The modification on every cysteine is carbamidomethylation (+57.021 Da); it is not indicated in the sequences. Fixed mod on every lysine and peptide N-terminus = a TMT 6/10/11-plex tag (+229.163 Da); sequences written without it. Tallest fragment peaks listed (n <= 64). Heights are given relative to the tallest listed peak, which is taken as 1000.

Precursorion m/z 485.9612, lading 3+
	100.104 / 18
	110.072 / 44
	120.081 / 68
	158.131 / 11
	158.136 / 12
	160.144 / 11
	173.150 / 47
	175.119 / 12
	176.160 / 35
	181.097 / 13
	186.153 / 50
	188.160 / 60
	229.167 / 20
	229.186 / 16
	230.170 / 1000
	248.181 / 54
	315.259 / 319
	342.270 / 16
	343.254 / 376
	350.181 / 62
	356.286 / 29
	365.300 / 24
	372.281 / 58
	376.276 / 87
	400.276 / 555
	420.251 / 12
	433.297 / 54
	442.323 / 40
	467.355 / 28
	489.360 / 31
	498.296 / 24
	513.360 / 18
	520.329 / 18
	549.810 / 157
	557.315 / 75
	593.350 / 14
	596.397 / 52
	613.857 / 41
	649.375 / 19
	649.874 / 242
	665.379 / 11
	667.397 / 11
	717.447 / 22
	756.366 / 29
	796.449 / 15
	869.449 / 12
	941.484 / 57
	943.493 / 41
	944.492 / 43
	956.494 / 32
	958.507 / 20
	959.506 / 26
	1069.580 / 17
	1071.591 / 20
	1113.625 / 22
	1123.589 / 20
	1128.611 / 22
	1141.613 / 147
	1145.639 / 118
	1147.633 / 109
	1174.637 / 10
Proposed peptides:
1. LVAFYQEK	tentative
Neutral mass: 1454.862 Da
Peaks accounted for:
cleaved tag	230.170
b1	343.254
a1	315.259
y1	376.276
y7(2+)	557.315
imm(F)	120.081
y5 iso1	944.492
y5	943.493
b2	442.323
y7	1113.625
b3	513.360
y4	796.449

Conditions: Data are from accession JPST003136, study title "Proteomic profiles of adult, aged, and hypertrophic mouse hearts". In terms of species, the sample is from Mus musculus. Digestion: trypsin. Instrument = Q Exactive; fragmentation = HCD.